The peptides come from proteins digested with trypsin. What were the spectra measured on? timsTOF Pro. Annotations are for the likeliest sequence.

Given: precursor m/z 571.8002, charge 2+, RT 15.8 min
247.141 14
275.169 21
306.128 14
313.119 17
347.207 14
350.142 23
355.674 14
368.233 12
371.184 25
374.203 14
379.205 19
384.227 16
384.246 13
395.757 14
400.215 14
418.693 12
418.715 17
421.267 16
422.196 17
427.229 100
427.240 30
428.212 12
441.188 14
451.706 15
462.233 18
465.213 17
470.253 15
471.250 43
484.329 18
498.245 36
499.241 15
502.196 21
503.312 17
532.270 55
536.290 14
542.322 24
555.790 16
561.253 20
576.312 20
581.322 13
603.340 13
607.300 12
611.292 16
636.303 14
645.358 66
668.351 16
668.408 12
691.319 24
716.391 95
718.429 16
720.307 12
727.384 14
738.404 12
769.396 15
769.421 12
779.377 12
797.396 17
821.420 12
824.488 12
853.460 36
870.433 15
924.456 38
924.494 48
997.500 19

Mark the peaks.
275.169,y3 +GAK
532.270,y6 +GEA
645.358,y7 +L
716.391,y8 +A
853.460,y9 +H
427.229,y9^2
924.494,y10 +A
536.290,y11^2 +F
498.245,b5
668.351,b7 +LG
797.396,b8 +E
418.715,y9-NH3^2
779.377,b8-H2O
470.253,a5
769.396,a8

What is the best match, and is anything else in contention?
AFAHALGEAGAK
Est. probability: 0.99

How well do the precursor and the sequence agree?
Calculated m/z 571.8013 implies an error of -1.9 ppm.

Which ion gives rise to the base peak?
mz=427.229; ion=y9^2; description=the last 9 residues (HALGEAGAK), charge 2+